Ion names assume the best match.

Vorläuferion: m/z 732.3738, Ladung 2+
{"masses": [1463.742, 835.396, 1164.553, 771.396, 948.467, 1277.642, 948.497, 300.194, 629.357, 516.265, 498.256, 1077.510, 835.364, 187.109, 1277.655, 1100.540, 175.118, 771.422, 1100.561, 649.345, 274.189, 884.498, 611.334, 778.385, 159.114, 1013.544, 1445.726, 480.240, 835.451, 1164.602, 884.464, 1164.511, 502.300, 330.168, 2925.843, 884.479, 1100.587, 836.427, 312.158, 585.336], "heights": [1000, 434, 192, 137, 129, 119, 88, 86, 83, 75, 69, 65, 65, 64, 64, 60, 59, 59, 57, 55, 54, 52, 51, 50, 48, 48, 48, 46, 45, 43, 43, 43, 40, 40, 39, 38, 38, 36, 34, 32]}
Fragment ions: 159.114 [a2], 175.118 [y1], 187.109 [b2], 274.189 [y2], 300.194 [b3], 312.158 [internal LSE-H2O], 330.168 [internal LSE], 498.256 [b5-H2O], 502.300 [y4], 516.265 [b5], 585.336 [y5-CH4SO], 611.334 [b6-H2O], 629.357 [b6], 649.345 [y5], 771.396 [y7-CH4SO], 778.385 [y6], 835.396 [y7], 948.467 [y8], 1077.510 [y9], 1100.561 [y10-CH4SO], 1164.553 [y10], 1277.642 [y11], 1463.742 [prec]
Candidate peptides:
#1 SVLSELGEM[+15.9949]EVVR, 99%
Error: -0.5 ppm
Explained intensity: 78%
Bond coverage: 10 of 12
Residues the ladder does not order: S1-V2, E10-V11

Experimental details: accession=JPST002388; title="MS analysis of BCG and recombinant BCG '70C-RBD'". Recorded for this sample: organism: Mycobacterium bovis BCG; medium: Sauton medium; extract: SDS-PAGE gel band, in-gel trypsin digest. The digestion used trypsin. Acquisition instrument: TripleTOF 5600.